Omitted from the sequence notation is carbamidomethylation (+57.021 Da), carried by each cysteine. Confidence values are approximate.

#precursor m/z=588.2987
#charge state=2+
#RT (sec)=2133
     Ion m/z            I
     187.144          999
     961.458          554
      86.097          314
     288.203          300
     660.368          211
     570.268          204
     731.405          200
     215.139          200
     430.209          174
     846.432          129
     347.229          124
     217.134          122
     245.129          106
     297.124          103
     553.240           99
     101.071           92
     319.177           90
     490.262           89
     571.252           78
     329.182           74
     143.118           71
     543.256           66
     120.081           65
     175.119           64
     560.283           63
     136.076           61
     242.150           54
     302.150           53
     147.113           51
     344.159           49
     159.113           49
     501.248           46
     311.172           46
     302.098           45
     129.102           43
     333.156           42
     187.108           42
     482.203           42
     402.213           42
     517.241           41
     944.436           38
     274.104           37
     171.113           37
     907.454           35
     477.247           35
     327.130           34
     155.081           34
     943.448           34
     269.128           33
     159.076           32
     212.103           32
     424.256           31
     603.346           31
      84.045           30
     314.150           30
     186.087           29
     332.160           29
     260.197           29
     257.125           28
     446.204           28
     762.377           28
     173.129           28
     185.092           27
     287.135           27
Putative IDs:
1. TLN[Deamidated]N[Deamidated]AGISDIR 99%
Chemical formula: C48H82N14O20 | Monoisotopic mass: 1174.5830 Da | Mass error: -0.1 ppm | Bonds covered: 8 of 10 | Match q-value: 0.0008 | Source protein: Small ribosomal subunit protein uS3 (rpsC, P73314) | Protein positions: 46-56 | Species: Synechocystis sp. | Precursor neutral mass: 1174.583 Da | Order not fixed by the main ion series: T1-L2, S8-D9
Labelled peaks: 175.12 (y1), 288.20 (y2), 490.26 (y4), 603.35 (y5), 660.37 (y6), 731.41 (y7), 846.43 (y8), 961.46 (y9), 215.14 (b2), 943.45 (y9-18), 944.44 (y9-17), 187.14 (a2), 143.12 (GI-28 internal), 171.11 (GI internal), 242.15 (AGI internal), 302.10 (N[Deamidated]N[Deamidated]A internal), 329.18 (AGIS internal), 86.10 (immonium L/I)

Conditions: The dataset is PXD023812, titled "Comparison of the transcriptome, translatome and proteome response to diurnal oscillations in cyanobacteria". Species: Synechocystis sp. PCC 6803 substr. GT-I. Sample conditions: strain: PCC 6803 substrain GT-I; material: cells; medium: BG-11; setting: turbidostat photobioreactor, artificial day-night light regime, 7% CO2. Proteolytic enzyme: trypsin. Run on Q Exactive HF, fragmented with HCD.